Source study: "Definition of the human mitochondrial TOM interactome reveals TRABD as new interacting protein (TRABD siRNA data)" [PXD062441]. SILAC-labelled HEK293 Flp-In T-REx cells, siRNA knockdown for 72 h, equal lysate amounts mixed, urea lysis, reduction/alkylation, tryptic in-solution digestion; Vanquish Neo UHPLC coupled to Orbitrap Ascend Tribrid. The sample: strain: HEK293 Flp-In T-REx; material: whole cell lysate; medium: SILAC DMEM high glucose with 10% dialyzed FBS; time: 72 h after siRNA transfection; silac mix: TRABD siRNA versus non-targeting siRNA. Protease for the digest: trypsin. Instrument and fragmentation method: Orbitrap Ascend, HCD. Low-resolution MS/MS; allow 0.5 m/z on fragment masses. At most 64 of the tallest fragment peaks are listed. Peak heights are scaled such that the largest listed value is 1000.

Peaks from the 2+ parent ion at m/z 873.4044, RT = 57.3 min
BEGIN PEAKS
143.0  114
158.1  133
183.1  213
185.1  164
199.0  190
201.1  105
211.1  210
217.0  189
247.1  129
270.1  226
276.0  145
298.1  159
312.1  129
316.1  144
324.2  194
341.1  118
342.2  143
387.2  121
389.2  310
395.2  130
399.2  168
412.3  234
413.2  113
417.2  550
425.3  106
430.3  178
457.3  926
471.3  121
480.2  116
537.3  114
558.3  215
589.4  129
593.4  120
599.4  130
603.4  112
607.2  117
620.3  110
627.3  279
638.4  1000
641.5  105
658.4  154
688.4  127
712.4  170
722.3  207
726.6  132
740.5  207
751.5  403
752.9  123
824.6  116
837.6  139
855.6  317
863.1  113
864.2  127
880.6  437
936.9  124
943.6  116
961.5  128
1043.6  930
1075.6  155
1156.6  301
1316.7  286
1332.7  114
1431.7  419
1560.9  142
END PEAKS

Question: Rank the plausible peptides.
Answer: NAEDC(+57.02)LYELPENIR(+10.01)
Confidence in the match: very high

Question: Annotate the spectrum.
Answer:
638.4 y5
1043.6 y8
880.6 y7
1431.7 y11
751.5 y6
1156.6 y9
1316.7 y10
412.3 y3
430.3 b4
185.1 y1
298.1 b3-NH3
1560.9 y12
158.1 a2
620.3 y5-H2O